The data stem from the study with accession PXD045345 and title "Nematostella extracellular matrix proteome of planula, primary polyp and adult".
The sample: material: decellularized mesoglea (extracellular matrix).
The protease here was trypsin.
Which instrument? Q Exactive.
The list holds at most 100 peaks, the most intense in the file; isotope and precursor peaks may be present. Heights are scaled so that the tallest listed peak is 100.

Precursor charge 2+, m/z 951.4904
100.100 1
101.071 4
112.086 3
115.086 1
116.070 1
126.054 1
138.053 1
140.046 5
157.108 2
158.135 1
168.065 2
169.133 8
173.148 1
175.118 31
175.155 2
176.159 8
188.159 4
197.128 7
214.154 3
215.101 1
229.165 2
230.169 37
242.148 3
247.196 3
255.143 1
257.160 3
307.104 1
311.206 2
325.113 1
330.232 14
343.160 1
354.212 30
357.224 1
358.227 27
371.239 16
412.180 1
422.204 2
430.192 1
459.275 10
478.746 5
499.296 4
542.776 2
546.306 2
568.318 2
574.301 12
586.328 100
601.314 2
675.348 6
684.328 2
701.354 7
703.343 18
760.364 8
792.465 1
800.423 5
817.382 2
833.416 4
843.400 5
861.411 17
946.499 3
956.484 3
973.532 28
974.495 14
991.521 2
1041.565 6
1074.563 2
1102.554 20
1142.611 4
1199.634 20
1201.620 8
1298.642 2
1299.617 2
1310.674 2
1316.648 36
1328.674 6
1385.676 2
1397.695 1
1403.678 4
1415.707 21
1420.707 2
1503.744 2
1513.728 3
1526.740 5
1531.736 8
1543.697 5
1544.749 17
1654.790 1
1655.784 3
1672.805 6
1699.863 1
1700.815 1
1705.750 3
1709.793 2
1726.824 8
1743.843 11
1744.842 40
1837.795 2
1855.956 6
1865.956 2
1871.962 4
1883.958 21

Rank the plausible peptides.
(+229.16)-QESEGTLQVDSQPVR - secure, 99%

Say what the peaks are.
101.071 imm Q | 112.086 imm R-NH3 | 157.108 y1-H2O | 169.133 int. PV-CO | 175.118 y1 | 197.128 int. PV | 214.154 int. LQ-CO | 215.101 int. VD | 230.169 tag ion | 242.148 int. LQ | 257.160 y2-NH3 | 330.232 a1 | 343.160 int. QVD | 354.212 y3-NH3 | 358.227 b1 | 371.239 y3 | 430.192 int. QVDS | 459.275 a2 | 499.296 y4 | 546.306 a3 | 568.318 y5-H2O | 574.301 b3 | 586.328 y5 | 675.348 a4 | 684.328 y6-NH3 | 701.354 y6 | 703.343 b4 | 760.364 b5 | 800.423 y7 | 833.416 a6 | 843.400 b6-H2O | 861.411 b6 | 946.499 a7 | 956.484 b7-H2O | 974.495 b7 | 1041.565 y9 | 1074.563 a8 | 1102.554 b8 | 1142.611 y10 | 1199.634 y11 | 1201.620 b9 | 1298.642 b10-H2O | 1299.617 b10-NH3 | 1310.674 y12-H2O | 1316.648 b10 | 1328.674 y12 | 1385.676 b11-H2O | 1397.695 y13-H2O | 1403.678 b11 | 1415.707 y13 | 1503.744 a12 | 1513.728 b12-H2O | 1526.740 y14-H2O | 1531.736 b12 | 1544.749 y14